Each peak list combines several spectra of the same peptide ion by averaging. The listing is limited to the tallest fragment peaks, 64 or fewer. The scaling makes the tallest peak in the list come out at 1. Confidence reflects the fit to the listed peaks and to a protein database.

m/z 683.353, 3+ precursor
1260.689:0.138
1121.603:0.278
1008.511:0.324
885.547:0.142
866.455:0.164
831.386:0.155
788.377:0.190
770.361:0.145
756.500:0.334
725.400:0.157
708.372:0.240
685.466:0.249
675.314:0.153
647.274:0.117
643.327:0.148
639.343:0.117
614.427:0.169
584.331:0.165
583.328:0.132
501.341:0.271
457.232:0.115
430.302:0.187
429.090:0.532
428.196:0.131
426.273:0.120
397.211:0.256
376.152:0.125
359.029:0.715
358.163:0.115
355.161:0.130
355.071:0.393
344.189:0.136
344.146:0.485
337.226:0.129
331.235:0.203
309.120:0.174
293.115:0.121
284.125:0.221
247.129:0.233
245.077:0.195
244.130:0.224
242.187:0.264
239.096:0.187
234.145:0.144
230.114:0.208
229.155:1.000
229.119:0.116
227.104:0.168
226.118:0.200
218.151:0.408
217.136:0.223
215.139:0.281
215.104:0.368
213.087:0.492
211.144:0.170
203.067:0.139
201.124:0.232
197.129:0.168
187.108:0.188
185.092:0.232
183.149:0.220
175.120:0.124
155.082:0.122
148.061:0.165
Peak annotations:
* 218.15 = y2 +KA
* 331.24 = y3 +L
* 430.30 = y4 +V
* 501.34 = y5 +A
* 614.43 = y6 +L
* 685.47 = y7 +A
* 756.50 = y8 +A
* 885.55 = y9 +E
* 1260.69 = y12 +PDY
* 215.10 = b2 +VD
* 344.15 = b3 +E
* 457.23 = b4 +I
* 788.38 = b7 +TTE
* 201.12 = y2-NH3
* 770.36 = b7-H2O
* 187.11 = a2
* 344.19 = int(EIT)
* 358.16 = int(DEI)
* 376.15 = int(PDY)
* 647.27 = int(PDYEAA)
Shortlist:
1. VDEITTEPDYEAALAVLKA - 99%
PTMs: none
Chemical formula: C91H146N20O33
Theoretical neutral mass: 2047.0361 Da
Taxon: Escherichia coli
Order taken from the database: V1-D2, T5-E7, P8-Y10, K18-A19

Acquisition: In terms of species, the sample is from Escherichia coli. Peptides were fragmented with HCD.